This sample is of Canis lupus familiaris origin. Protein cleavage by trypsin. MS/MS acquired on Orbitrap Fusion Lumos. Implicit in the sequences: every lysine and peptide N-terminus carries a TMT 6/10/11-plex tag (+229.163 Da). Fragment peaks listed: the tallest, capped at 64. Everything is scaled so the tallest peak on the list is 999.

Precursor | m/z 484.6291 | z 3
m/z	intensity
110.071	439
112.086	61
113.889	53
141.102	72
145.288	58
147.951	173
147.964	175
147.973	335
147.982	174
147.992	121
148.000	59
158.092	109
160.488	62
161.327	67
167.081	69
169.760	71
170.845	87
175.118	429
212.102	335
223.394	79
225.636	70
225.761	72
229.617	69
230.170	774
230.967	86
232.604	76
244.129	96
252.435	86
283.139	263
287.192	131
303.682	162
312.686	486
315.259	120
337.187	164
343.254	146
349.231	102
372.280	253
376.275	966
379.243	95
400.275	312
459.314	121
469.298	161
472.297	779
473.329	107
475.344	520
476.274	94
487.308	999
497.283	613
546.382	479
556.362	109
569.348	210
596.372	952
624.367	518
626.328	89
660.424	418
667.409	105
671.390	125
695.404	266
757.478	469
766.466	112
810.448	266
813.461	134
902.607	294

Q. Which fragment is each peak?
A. y1 +K at 376.275; y2 +V at 475.344; y3 +A at 546.382; y4 +N at 660.424; y5 +P at 757.478; y5(2+) at 379.243; b1 +G at 287.192; b2 +I at 400.275; b3 +S at 487.308; b4 +H at 624.367; b4(2+) at 312.686; b5 +A at 695.404; b3-H2O at 469.298; b4-H2O(2+) at 303.682; a2 at 372.280; a3 at 459.314; a4 at 596.372; a5 at 667.409; internal PN at 212.102; internal APN at 283.139; immonium H at 110.071; whole tag at 230.170

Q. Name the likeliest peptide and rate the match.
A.
1. GISHAPNAVK [very high]